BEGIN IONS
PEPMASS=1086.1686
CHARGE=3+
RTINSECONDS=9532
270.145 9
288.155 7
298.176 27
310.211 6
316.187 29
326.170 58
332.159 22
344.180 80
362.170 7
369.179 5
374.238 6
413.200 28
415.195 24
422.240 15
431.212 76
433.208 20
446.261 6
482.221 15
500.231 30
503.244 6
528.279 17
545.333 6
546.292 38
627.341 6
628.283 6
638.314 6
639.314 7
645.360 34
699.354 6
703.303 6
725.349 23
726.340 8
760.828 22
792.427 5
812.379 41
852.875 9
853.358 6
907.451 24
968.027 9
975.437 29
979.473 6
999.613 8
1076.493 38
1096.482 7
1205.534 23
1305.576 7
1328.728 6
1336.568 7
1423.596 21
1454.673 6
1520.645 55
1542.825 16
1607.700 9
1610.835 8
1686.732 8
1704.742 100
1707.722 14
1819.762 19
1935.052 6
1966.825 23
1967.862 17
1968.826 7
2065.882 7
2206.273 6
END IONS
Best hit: (+42.01)-TSLSSQPAYTLVFDPSPSMETYSSTDFQK
Chance of being right: 0.99
Mods: acetylation on the N-terminus
Chemical formula: C144H214N32O52S
Bond coverage: 17 of 28
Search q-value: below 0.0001
Taxon: Saccharomyces cerevisiae
Residues whose order the peaks leave open: T1-L3, S5-L11, T25-D26, F27-K29
Fragment matches: 1704.742 [y15], 344.180 [b3], 431.212 [b4], 326.170 [b3-H2O], 1520.645 [y13], 812.379 [y7], 546.292 [internal PAYTL], 1076.493 [y9], 645.360 [internal PAYTLV], 500.231 [b5-H2O], 975.437 [y8], 316.187 [a3], 413.200 [b4-H2O], 1205.534 [y10], 1966.825 [y17], 725.349 [y6], 760.828 [y13++], 332.159 [internal PAY], 1423.596 [y12], 433.208 [internal PAYT], 1819.762 [y16], 422.240 [y3], 270.145 [internal SLS-H2O], 1607.700 [y14], 852.875 [y15++], 726.340 [b7-NH3], 1686.732 [y15-H2O], 288.155 [internal SLS], 1336.568 [y11], 362.170 [internal VFD], 2065.882 [y18], 703.303 [y12-H2O++], 628.283 [b6-H2O], 638.314 [y5], 369.179 [internal PSPS]

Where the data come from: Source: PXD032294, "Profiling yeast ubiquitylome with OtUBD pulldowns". Derived from Saccharomyces cerevisiae. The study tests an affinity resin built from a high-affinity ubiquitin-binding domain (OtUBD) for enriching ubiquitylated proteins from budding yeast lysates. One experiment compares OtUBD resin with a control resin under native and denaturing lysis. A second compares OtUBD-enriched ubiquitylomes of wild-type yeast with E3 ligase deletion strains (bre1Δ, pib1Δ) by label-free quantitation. Experimental condition: material: whole cell lysate, affinity pulldown eluate; medium: YPD; time: mid-exponential phase. Proteolytic enzyme: trypsin. What were the spectra measured on? Q Exactive.